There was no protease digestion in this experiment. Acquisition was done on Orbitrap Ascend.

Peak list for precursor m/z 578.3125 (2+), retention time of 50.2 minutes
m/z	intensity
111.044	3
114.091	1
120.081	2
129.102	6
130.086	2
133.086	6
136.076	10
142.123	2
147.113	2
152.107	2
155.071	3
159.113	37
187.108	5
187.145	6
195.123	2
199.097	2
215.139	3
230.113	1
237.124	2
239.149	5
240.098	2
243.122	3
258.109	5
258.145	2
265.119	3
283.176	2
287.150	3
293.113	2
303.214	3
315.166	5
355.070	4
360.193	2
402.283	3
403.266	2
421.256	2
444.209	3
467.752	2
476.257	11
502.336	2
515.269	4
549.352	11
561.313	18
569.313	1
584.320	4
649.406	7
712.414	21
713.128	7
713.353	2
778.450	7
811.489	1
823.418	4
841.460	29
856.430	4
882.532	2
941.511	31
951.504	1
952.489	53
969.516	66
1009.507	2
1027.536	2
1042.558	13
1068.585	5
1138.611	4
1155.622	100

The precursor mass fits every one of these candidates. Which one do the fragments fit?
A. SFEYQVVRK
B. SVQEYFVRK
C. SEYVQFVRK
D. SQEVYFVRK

Answer B: SVQEYFVRK.

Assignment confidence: 99%
Assigned peaks: precursor 1155.622 | y7 969.516 | y7-NH3 952.489 | a2 159.113 | y6 841.460 | y5 712.414 | y4 549.352 | y7-H2O²⁺ 476.257 | imm. Y 136.076 | y1-H2O 129.102 | b2 187.108 | y8 1068.585 | b3 315.166 | int. QE 258.109 | b4 444.209 | y3 402.283 | int. EY-CO 265.119 | y2 303.214 | y1 147.113 | imm. F 120.081 | int. EY 293.113 | y1-NH3 130.086 | b8 1009.507 | int. QE-H2O 240.098 | y7-H2O 951.504 | int. QE-CO 230.113